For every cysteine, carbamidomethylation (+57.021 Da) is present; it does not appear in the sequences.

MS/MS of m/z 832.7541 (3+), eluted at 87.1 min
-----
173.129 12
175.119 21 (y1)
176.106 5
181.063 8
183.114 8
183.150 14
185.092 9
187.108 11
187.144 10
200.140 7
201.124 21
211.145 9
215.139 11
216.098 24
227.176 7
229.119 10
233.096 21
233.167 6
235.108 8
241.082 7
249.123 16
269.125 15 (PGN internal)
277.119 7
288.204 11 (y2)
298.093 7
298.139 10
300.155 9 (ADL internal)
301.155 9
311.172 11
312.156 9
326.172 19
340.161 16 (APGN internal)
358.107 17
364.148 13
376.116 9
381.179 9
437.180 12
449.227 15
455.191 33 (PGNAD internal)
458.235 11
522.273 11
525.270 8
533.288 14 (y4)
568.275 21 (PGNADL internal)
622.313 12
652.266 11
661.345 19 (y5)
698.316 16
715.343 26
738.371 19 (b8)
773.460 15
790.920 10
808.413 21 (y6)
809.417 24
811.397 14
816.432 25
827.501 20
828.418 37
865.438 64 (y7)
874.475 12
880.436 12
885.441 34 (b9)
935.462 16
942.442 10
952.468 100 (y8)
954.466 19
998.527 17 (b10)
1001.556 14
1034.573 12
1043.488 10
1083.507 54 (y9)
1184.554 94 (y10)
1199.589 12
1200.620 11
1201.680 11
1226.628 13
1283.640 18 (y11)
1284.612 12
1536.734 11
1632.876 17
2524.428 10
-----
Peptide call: VAPGNADLFISQVTMSGFQNMLR, almost certain, 99%
Modified residues: none
Calculated monoisotopic mass: 2495.2301 Da
Mass error: +4.2 ppm
Matched intensity: 42%
Backbone bonds with an ion: 13 of 22
Residues whose order the peaks leave open: V1-L8, S11-Q12, N20-M21

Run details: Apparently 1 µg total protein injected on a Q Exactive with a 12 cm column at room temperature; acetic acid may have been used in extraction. Protease for the digest: trypsin. For these spectra the fragmentation method was HCD.